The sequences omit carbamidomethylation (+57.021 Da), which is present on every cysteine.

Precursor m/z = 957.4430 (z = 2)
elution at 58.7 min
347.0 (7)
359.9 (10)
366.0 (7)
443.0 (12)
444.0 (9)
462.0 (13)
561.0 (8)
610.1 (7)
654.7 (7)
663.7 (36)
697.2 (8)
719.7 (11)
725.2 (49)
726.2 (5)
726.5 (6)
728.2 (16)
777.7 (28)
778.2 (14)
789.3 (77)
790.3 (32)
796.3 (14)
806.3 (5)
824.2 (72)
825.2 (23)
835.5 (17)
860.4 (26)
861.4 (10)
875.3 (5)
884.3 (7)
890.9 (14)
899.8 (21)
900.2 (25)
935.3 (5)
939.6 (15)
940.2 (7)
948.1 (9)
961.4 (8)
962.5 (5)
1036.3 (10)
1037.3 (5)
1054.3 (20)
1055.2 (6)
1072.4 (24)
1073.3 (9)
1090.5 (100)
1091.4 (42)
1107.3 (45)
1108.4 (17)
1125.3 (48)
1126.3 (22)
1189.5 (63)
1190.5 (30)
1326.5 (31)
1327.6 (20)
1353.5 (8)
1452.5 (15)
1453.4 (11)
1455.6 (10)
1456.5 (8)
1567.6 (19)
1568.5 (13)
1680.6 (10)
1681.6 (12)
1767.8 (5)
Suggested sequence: DEDVEHVETAPMVDLSK, firm, 99%
Mods: none; Calculated monoisotopic mass: 1912.8724 Da; Precursor error: -0.5 ppm; Matched intensity: 90%; Backbone bonds with an ion: 15 of 16; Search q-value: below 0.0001; Observed mass: 1912.871 Da; Order not shown by the fragments: P11-M12
Marked peaks:
y3: 347.0
y4: 462.0
y7: 789.3
y8: 860.4
y9: 961.4
y10: 1090.5
y11: 1189.5
y12: 1326.5
y12^2: 663.7
y13: 1455.6
y13^2: 728.2
y14^2: 777.7
y15^2: 835.5
y16^2: 899.8
b3: 359.9
b6: 725.2
b7: 824.2
b9: 1054.3
b10: 1125.3
b12: 1353.5
b13: 1452.5
b14: 1567.6
b15: 1680.6
b16: 1767.8
b16^2: 884.3
y10-H2O: 1072.4
y12-H2O^2: 654.7
y16-H2O^2: 890.9
b7-H2O: 806.3
b8-H2O: 935.3
b9-H2O: 1036.3
b10-H2O: 1107.3
b16-H2O^2: 875.3
a6: 697.2
a7: 796.3
p-H2O^2: 948.1
b6 M+1: 726.2
y7 M+1: 790.3
b7 M+1: 825.2
y8 M+1: 861.4
y9 M+1: 962.5
b9-H2O M+1: 1037.3
b9 M+1: 1055.2
y10-H2O M+1: 1073.3
y10 M+1: 1091.4
b10-H2O M+1: 1108.4
b10 M+1: 1126.3
y11 M+1: 1190.5
y12 M+1: 1327.6
b13 M+1: 1453.4
y13 M+1: 1456.5
b14 M+1: 1568.5
b15 M+1: 1681.6

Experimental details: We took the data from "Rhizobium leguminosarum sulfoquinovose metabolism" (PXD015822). The sample was prepared from Rhizobium cf. leguminosarum. Experimental condition: material: whole cell lysate; treatment: sulfoquinovose. Cleaved with trypsin. Fragmentation by CID; spectra measured on LTQ Orbitrap Elite. Expect fragment mass errors of up to 0.5 m/z.